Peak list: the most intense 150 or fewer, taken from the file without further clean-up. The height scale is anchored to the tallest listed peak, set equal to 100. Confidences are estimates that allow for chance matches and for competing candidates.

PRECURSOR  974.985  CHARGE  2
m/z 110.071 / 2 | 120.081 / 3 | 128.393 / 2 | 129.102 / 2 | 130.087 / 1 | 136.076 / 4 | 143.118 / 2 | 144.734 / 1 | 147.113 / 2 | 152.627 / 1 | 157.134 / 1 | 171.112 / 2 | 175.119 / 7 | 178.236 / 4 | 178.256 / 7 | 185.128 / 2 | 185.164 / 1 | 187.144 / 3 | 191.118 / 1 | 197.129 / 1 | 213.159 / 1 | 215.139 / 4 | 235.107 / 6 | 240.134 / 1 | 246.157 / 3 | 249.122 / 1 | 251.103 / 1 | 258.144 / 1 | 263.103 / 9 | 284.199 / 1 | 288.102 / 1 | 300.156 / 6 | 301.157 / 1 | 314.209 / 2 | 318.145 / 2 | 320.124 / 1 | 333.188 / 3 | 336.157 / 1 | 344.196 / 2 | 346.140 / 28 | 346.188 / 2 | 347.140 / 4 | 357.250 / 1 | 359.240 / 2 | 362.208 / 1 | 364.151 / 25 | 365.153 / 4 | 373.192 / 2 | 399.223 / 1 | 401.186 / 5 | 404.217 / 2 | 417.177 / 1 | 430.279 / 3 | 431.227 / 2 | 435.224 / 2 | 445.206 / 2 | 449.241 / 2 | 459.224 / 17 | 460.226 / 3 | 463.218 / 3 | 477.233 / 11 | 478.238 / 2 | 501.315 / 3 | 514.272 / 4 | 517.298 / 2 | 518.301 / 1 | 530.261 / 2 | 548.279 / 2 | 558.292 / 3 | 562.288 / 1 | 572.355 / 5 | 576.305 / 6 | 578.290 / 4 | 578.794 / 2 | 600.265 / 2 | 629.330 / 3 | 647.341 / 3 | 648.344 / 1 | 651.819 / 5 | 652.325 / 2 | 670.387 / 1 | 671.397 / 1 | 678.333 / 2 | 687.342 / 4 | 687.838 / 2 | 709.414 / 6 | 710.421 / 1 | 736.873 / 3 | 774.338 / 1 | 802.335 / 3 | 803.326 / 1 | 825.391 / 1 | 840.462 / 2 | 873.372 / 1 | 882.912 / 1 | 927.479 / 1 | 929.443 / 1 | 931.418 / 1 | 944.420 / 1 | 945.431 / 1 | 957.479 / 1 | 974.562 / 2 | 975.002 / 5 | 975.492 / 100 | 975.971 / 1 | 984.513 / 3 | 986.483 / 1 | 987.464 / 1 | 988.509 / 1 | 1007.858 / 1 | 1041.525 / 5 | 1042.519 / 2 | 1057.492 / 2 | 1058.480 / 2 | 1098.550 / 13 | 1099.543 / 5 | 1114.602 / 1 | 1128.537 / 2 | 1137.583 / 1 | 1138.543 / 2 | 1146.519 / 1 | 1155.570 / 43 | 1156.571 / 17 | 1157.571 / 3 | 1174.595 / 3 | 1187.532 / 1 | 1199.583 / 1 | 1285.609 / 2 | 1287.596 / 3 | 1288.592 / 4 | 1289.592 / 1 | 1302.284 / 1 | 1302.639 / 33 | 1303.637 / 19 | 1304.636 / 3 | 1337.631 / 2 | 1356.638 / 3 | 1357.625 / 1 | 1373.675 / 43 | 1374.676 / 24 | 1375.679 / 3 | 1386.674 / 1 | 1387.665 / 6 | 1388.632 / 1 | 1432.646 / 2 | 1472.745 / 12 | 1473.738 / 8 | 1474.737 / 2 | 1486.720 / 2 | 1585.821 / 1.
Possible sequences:
* DFTLVAFGGGGSMHAAALAR: 0.99
PTMs: none; Formula: C86H133N25O25S; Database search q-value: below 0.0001; Stretches of unproven order: D1-F2
Ions assigned: 110.071 imm H, 120.081 imm F, 143.118 internal-VA-CO, 157.134 internal-AL-CO, 171.112 internal-VA, 175.119 y1, 185.128 internal-AL, 185.164 internal-LV-CO, 187.144 internal-TL-CO, 197.129 internal-TL-H2O, 213.159 internal-LV, 215.139 internal-TL, 235.107 a2, 246.157 y2, 249.122 internal-FT, 263.103 b2, 284.199 internal-LVA, 314.209 internal-TLV, 336.157 a3, 344.196 internal-FTL-H2O, 346.140 b3-H2O, 347.140 b3-H2O isotope, 359.240 y3, 362.208 internal-FTL, 364.151 b3, 365.153 b3 isotope, 430.279 y4, 449.241 a4, 459.224 b4-H2O, 460.226 b4-H2O isotope, 477.233 b4, 478.238 b4 isotope, 501.315 y5, 558.292 b5-H2O, 572.355 y6, 576.305 b5, 578.290 y13^2+, 578.794 y13^2+ isotope, 629.330 b6-H2O, 647.341 b6, 648.344 b6 isotope, 651.819 y14^2+, 652.325 y14^2+ isotope, 678.333 y15-H2O^2+, 687.342 y15^2+, 687.838 y15^2+ isotope, 709.414 y7, 710.421 y7 isotope, 736.873 y16^2+, 840.462 y8, 927.479 y9, 984.513 y10, 1041.525 y11, 1042.519 y11 isotope, 1098.550 y12, 1138.543 y13-NH3, 1155.570 y13, 1156.571 y13 isotope, 1157.571 y13 2nd isotope, 1285.609 y14-NH3, 1302.639 y14, 1303.637 y14 isotope, 1304.636 y14 2nd isotope, 1356.638 y15-NH3, 1373.675 y15, 1374.676 y15 isotope, 1375.679 y15 2nd isotope, 1472.745 y16, 1473.738 y16 isotope, 1474.737 y16 2nd isotope, 1585.821 y17

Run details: The sample analysed here came from Moorella thermoacetica ATCC 39073. Sample details: strain: ATCC 39073. Protein cleavage by trypsin. Fragment spectra were generated by HCD and measured on Orbitrap Fusion Lumos.